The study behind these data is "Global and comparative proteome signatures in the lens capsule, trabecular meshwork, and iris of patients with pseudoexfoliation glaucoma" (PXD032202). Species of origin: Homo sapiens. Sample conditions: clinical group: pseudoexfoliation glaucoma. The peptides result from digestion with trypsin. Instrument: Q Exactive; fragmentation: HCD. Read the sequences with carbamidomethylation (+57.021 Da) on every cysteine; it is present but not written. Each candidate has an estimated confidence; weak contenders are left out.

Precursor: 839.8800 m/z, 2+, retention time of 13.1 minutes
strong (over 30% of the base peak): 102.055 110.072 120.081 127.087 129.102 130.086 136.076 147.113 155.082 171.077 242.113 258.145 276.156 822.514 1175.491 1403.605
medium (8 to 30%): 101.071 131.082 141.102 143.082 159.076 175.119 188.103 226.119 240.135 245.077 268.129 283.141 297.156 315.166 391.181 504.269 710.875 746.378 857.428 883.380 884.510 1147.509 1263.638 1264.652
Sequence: AFRGQYCYELDEK [90%]
Modifications: only the fixed ones; Bonds covered: 5 of 12; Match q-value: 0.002; From protein: Vitronectin (VTN, P04004); Taxon: Homo sapiens; Order not fixed by the main ion series: A1-C7, Y8-E9
Identified fragments: 129.102 (y1-H2O), 258.145 (y2-H2O), 147.113 (y1), 136.076 (immonium Y), 1175.491 (b9), 276.156 (y2), 120.081 (immonium F), 1403.605 (b11), 130.086 (y1-NH3), 102.055 (immonium E), 504.269 (y4), 391.181 (y3), 101.071 (immonium Q), 883.380 (b7)